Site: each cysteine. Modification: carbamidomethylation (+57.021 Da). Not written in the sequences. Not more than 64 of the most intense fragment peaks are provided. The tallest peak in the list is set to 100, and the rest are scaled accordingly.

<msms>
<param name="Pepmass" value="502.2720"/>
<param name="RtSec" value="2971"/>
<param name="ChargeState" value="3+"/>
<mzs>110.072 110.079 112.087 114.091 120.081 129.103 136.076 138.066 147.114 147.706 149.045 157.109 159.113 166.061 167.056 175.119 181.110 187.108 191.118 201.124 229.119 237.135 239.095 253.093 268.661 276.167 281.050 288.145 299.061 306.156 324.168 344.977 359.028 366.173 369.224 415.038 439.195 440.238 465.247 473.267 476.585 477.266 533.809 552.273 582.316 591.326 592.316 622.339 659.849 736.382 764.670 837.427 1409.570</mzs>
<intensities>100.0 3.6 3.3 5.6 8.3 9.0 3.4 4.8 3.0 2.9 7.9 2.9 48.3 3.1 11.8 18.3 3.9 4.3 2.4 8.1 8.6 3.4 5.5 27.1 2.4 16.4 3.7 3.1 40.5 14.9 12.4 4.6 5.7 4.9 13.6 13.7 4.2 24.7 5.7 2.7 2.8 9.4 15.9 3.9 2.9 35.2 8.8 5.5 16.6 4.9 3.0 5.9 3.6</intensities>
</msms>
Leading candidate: SVHDLVTNGGRPPR
ID confidence: probable
Mass error: +2.4 ppm
Share of listed intensity explained: 68%
Cleavages seen: 6 of 13
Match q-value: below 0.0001
Source protein: Uncharacterized protein (LtaPh_1310700, A0A640KGW1)
Position in protein: 282-295
Neutral mass: 1503.794 Da
Order taken from the database: S1-V2, V6-R11
Ions assigned: 175.12 is y1 | 369.22 is y3 | 477.27 is y9^2 | 533.81 is y10^2 | 591.33 is y11^2 | 659.85 is y12^2 | 440.24 is y12^3 | 187.11 is b2 | 324.17 is b3 | 439.20 is b4 | 552.27 is b5 | 157.11 is y1-18 | 622.34 is y6-17 | 736.38 is y7-17 | 837.43 is y8-17 | 582.32 is y11-18^2 | 306.16 is b3-18 | 159.11 is a2 | 201.12 is internal VT | 229.12 is internal DL | 237.14 is internal VH | 253.09 is internal HD | 465.25 is internal VHDL | 110.07 is Imm-H | 112.09 is Imm-R-17

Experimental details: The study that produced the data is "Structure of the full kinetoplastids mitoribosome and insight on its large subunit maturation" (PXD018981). Species listed for the study: Leishmania tarentolae and Trypanosoma cruzi cruzi. Proteolytic enzyme: trypsin. The fragmentation method was HCD, and the measurements were made on Q Exactive.